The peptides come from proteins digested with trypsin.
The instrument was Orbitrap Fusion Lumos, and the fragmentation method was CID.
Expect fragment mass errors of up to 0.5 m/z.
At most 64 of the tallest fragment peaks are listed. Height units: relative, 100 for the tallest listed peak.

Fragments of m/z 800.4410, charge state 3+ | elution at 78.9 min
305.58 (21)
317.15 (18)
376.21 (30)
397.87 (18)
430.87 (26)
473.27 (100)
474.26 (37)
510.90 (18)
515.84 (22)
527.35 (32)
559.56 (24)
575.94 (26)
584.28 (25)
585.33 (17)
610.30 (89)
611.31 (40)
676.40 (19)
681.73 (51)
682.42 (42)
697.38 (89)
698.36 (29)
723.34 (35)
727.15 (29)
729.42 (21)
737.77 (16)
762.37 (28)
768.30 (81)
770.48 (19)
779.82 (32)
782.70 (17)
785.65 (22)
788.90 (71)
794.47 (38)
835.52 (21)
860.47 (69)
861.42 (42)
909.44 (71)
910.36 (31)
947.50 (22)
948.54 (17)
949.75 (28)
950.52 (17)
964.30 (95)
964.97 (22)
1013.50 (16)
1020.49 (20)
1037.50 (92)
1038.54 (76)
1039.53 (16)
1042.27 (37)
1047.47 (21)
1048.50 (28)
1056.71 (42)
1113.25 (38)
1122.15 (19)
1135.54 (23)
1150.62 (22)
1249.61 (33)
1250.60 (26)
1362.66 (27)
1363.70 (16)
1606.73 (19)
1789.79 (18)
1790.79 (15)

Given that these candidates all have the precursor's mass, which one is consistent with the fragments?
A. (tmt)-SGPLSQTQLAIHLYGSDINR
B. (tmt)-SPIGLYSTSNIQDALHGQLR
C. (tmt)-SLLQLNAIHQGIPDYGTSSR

Chosen: B ((tmt)-SPIGLYSTSNIQDALHGQLR).

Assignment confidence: 0.99
Assigned peaks:
305.58	y5++
317.15	b1
397.87	y7++
430.87	b6++
473.27	y4
474.26	y4 isotope
527.35	b3
575.94	y10++
584.28	b4
610.30	y5
611.31	y5 isotope
676.40	y12++
681.73	b11++
697.38	b5
698.36	b5 isotope
723.34	y6
727.15	y13++
770.48	y14++
794.47	y7
860.47	b6
861.42	b6 isotope
909.44	y8
910.36	y8 isotope
947.50	b7
948.54	b7 isotope
964.30	b16++
1020.49	y9-NH3
1037.50	y9
1038.54	y9 isotope
1042.27	y19++
1047.47	b18-H2O++
1048.50	b8
1056.71	b18++
1113.25	b19++
1135.54	b9
1150.62	y10
1249.61	b10
1250.60	b10 isotope
1362.66	b11
1363.70	b11 isotope
1789.79	b15
1790.79	b15 isotope